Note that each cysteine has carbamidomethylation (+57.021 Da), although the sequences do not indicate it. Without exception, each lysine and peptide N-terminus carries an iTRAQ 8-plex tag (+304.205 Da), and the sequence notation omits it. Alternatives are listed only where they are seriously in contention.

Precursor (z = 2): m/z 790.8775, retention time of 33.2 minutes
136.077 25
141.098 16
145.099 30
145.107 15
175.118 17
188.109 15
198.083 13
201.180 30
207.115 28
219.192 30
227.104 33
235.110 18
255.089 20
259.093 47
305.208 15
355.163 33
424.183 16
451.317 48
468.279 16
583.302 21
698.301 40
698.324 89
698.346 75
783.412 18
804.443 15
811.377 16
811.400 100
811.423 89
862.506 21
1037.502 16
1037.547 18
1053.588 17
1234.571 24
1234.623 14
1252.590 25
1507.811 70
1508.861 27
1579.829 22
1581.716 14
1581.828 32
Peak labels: 468.279 b1 +Y, 583.302 b2 +D, 698.324 b3 +D, 811.423 b4 +L, 1037.502 b6 +PE, 1252.590 b8 +QS, 1234.571 b8-18, 783.412 a4, 355.163 int(PEQ), 136.077 Imm-Y
Candidate peptides:
1. YDDLPEQSFY	99%
Modified residues: only the fixed ones
Precursor mass error: +3.5 ppm
Explained intensity: 29%
Cleavages seen: 6 of 9

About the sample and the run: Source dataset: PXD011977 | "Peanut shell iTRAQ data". The analysed material came from Arachis hypogaea. Conditions of this sample: run type: fraction series; material: shell; extract: high-pH reversed-phase peptide fraction; itraq channels: mixed treatment conditions. Proteins were digested with trypsin. For these measurements the instrument was TripleTOF 5600.